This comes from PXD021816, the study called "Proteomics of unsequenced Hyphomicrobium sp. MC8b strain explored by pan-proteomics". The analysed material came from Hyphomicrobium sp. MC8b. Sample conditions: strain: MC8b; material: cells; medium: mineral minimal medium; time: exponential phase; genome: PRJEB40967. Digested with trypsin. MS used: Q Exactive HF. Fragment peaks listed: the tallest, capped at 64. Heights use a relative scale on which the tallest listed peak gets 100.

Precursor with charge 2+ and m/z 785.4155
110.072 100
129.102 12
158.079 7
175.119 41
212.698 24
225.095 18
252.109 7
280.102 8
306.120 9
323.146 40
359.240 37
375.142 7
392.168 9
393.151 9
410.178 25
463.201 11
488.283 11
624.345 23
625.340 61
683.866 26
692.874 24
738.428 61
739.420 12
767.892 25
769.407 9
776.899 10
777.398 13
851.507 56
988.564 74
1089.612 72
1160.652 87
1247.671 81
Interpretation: ANHSATHLLHEALR
Certainty: very strong, 99%
Modifications: none; Elemental formula: C67H108N24O20; Mass error: -0.5 ppm; Backbone bonds with an ion: 11 of 13; Stretches of unproven order: A1-N2, A12-L13
Matched peaks: imm. H 110.072, y1 175.119, internal NH 252.109, b3-17 306.120, b3 323.146, y3 359.240, b4-18 392.168, b4-17 393.151, b4 410.178, b5-18 463.201, y4 488.283, y11(2+) 624.345, y5 625.340, y12-18(2+) 683.866, y12(2+) 692.874, y6 738.428, p-17(2+) 776.899, p-17(2+) iso1 777.398, y7 851.507, y8 988.564, y9 1089.612, y10 1160.652, y11 1247.671